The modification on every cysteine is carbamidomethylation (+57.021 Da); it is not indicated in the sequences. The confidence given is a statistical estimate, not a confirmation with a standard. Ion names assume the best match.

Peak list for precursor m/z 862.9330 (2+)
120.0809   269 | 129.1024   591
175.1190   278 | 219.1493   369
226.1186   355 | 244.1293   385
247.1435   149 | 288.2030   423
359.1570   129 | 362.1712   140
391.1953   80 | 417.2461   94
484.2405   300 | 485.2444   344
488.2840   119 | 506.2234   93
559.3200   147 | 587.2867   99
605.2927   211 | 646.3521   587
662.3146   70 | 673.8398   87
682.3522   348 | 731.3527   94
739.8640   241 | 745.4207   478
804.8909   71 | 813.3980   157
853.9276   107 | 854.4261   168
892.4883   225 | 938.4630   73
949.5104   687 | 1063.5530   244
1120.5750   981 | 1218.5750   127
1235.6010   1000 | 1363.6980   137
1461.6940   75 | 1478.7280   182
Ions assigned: y12 at 1235.6010 | y11 at 1120.5750 | y9 at 949.5104 | y6 at 646.3521 | y7 at 745.4207 | y2 at 288.2030 | int DK at 244.1293 | a2 at 219.1493 | y13²⁺ at 682.3522 | y1 at 175.1190 | immonium F at 120.0809 | y10 at 1063.5530 | y14²⁺ at 739.8640 | y8 at 892.4883 | b5 at 605.2927 | y14 at 1478.7280 | p-NH3²⁺ at 854.4261 | y15²⁺ at 813.3980 | b2 at 247.1435 | y5 at 559.3200 | b3 at 362.1712 | y13 at 1363.6980 | int DKD at 359.1570 | y12-NH3 at 1218.5750 | y4 at 488.2840 | p-H2O²⁺ at 853.9276 | b5-H2O at 587.2867 | y3 at 417.2461 | y14-NH3²⁺ at 731.3527 | int FDKD at 506.2234 | y13-NH3²⁺ at 673.8398 | int FDK at 391.1953 | y14-NH3 at 1461.6940 | y15-NH3²⁺ at 804.8909 | b6 at 662.3146
Match: VFDKDGNGFVSAAELR, very high
Modifications: none; Calculated monoisotopic mass: 1723.8529 Da; Precursor error: -0.9 ppm; Share of listed intensity explained: 84%; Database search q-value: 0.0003; Source protein: Calmodulin-like protein 3 (CALML3, P27482); Protein positions: 92-107; Neutral mass: 1723.851 Da; Residues the ladder does not order: none

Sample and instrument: Species: Homo sapiens. Experimental condition: material: sperm; extract: acid-extracted protamines, gel bands of protamine 1 and 2. Proteolytic enzyme: trypsin. Mass spectrometer: Orbitrap Fusion Lumos.